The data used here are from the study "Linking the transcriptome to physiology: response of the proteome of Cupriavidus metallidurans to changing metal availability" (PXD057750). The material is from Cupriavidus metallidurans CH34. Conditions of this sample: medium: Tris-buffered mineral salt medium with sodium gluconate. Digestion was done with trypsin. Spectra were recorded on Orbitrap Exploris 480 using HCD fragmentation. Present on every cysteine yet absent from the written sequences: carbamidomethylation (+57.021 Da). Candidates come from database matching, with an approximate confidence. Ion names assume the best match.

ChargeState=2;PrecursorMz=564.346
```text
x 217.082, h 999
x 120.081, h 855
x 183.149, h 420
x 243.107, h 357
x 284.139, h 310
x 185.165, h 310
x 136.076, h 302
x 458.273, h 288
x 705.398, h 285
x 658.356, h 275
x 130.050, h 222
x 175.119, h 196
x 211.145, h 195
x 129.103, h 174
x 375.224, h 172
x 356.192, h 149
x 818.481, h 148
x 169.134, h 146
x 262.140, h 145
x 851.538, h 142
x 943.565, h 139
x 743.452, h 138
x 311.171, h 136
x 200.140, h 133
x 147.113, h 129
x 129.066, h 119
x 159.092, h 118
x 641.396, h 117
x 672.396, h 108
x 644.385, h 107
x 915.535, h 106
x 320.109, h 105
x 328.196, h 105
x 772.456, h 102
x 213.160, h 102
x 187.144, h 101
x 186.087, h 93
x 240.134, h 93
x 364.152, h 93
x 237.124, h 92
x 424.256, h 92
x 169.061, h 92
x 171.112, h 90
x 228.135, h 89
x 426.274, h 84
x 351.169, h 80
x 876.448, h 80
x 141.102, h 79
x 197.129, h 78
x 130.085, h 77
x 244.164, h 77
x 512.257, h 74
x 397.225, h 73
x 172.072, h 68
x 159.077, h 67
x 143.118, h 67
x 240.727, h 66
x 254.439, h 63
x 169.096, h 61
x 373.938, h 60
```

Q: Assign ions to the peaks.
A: 129.103 = y1-H2O | 130.085 = y1-NH3 | 147.113 = y1 | 185.165 = a2 | 213.160 = b2 | 351.169 = y3 | 426.274 = y8-CH4SO 2+ | 458.273 = y8 2+ | 641.396 = y6-CH4SO | 705.398 = y6 | 818.481 = y7 | 851.538 = y8-CH4SO | 915.535 = y8

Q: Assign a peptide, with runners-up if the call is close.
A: VLPLLQLM[Oxidation]GK
Est. probability: 0.99